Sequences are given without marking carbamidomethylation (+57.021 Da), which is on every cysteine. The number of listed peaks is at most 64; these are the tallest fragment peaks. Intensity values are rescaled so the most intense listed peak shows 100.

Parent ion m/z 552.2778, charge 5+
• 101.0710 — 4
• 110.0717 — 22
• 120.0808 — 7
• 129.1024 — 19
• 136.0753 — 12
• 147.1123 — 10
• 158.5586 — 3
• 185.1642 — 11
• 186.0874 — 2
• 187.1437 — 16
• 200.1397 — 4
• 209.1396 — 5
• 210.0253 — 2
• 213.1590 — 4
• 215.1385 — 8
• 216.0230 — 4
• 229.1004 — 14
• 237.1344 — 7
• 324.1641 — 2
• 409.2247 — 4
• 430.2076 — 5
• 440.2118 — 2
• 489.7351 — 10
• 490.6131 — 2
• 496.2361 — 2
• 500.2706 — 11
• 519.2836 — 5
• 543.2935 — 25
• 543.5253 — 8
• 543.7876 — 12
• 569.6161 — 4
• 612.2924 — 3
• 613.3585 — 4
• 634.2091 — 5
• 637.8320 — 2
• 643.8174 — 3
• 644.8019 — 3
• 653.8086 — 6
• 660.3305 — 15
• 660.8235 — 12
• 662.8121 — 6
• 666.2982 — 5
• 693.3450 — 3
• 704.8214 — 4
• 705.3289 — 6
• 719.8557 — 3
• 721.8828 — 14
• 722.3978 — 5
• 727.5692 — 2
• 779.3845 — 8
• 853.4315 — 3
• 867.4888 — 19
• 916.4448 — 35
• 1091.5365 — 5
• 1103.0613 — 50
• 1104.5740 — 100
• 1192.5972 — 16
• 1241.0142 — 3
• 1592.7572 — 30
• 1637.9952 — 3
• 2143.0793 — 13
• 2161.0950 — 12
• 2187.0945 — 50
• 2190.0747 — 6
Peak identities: y1 (147.1123), y9++ (489.7351), y10 (1091.5365), y11 (1192.5972), y12++ (660.8235), b2 (215.1385), b11++ (612.2924), b12++ (662.8121), y1-H2O (129.1024), y3-NH3++ (200.1397), b12-H2O++ (653.8086), a2 (187.1437), immonium Q (101.0710), immonium H (110.0717)
Peptide call: TLAAHDRDNQTTLQTLADM[+15.9949]GGDLRK
How sure: 90%
Modifications: oxidation on M19; Calculated monoisotopic mass: 2756.3512 Da; Precursor error: +0.5 ppm; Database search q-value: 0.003; Protein match: Probable E3 ubiquitin-protein ligase HERC1 (HERC1, Q15751)

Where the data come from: organism=Homo sapiens. Conditions of this sample: strain: HCT116; material: cells; treatment: DSP crosslinking; extract: immunoprecipitation, on-bead tryptic digest. Enzyme used for proteolysis: trypsin. Data were collected on Q Exactive Plus. The peak lists were processed by MaxQuant, which moves fragments of known charge to their 1+ m/z.